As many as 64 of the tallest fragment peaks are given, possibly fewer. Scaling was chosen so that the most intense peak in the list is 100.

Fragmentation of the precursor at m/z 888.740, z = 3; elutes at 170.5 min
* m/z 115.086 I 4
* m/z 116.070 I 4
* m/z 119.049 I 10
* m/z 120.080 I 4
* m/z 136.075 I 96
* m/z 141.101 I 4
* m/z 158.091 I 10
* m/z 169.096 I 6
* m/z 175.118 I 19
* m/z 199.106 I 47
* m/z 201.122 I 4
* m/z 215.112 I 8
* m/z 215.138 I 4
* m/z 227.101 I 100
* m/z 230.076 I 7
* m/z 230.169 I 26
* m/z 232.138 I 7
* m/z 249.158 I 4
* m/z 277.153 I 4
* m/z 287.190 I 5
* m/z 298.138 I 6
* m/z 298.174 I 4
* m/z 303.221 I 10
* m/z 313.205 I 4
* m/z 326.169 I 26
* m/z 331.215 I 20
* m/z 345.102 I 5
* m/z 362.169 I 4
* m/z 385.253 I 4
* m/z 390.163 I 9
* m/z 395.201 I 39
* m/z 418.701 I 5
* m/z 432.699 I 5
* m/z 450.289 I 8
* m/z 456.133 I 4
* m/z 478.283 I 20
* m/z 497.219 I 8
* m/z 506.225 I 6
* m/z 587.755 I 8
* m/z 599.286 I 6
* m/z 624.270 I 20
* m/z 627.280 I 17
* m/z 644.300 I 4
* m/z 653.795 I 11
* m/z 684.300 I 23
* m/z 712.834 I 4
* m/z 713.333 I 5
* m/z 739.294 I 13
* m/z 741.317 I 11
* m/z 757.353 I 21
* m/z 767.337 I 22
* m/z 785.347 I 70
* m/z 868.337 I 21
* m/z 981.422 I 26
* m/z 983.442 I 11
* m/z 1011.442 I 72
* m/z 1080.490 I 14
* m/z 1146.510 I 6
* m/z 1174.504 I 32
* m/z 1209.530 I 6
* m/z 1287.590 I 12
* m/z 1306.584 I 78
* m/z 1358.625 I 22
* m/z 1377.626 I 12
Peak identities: y(1) (175.118) | y(2) (232.138) | y(3) (395.201) | y(5) (624.270) | y(6) (739.294) | y(7) (868.337) | y(8) (981.422) | y(9) (1080.490) | y(10) (1209.530) | y(11) (1306.584) | y(11) 2+ (653.795) | y(12) (1377.626) | b(1) (331.215) | b(2) (478.283) | b(3) (627.280) | b(4) (684.300) | b(5) (785.347) | b(7) (1011.442) | b(8) (1174.504) | b(9) (1287.590) | b(10) (1358.625) | y(1)-NH3 (158.091) | y(2)-NH3 (215.112) | b(5)-H2O (767.337) | a(1) (303.221) | a(2) (450.289) | a(3) (599.286) | a(5) (757.353) | a(7) (983.442) | a(8) (1146.510) | internal-AP-CO (141.101) | internal-AP (169.096) | internal-TP (199.106) | internal-PE (227.101) | internal-DN (230.076) | internal-YL-CO (249.158) | internal-YL (277.153) | internal-APE (298.138) | internal-PEV (326.169) | internal-DND (345.102) | internal-PEY (390.163) | immonium F (120.080) | immonium Y (136.075) | whole tag (230.169)
Sequences that fit:
1. [TMT6plex]-TFC[Methylthio]GTPEYLAPEVLEDNDYGR (prob. 0.99)
Theoretical neutral mass: 2663.2086 Da
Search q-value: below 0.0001

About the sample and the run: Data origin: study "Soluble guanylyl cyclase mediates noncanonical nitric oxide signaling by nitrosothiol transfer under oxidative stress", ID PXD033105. The study's record names Mus musculus and Rattus norvegicus. The proteins had been digested by trypsin. For these measurements the instrument was Q Exactive HF.